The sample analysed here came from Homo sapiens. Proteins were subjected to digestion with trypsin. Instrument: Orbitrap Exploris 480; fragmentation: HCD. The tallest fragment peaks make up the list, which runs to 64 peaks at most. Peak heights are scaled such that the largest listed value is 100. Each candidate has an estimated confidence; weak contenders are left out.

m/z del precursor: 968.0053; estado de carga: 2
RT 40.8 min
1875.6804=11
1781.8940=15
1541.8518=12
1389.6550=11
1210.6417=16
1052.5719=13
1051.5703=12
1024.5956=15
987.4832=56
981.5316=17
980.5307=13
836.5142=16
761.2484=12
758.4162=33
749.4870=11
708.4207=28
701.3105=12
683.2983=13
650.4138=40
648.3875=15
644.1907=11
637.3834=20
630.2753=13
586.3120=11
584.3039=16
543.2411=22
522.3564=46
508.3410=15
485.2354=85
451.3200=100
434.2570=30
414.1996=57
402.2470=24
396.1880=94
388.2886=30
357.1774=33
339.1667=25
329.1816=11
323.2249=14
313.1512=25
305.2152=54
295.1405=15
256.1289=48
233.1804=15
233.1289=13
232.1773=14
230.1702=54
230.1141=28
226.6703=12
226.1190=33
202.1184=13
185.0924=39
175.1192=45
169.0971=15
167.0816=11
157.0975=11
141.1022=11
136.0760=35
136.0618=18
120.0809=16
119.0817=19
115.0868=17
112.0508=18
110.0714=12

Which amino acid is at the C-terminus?
That is lysine (K).

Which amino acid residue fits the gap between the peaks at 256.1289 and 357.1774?
The match is threonine (T): gap 101.0485, residue mass 101.0477.

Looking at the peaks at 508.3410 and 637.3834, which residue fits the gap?
The gap is 129.0424, which matches glutamate (E), residue mass 129.0426.

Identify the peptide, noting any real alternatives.
(ac)-AAATGAVAASAASGQAEGK(tmtpro) - 99%

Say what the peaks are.
a2 = 157.0975 | b2-H2O = 167.0816 | b2 = 185.0924 | internal ATG = 230.1141 | b3 = 256.1289 | intact tag = 305.2152 | a4 = 329.1816 | b4-H2O = 339.1667 | b4 = 357.1774 | b5-H2O = 396.1880 | b5 = 414.1996 | y1 = 451.3200 | b6 = 485.2354 | y2 = 508.3410 | b7 = 584.3039 | y3 = 637.3834 | y4 = 708.4207 | y7 = 980.5307 | y8 = 1051.5703 | y8 iso1 = 1052.5719

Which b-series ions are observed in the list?
b2, b3, b4, b5, b6 and b7.

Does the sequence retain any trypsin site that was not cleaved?
Count: 0.

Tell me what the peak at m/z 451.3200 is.
That's y1 at m/z 451.3200, in other words the last residue (K), charge 1+.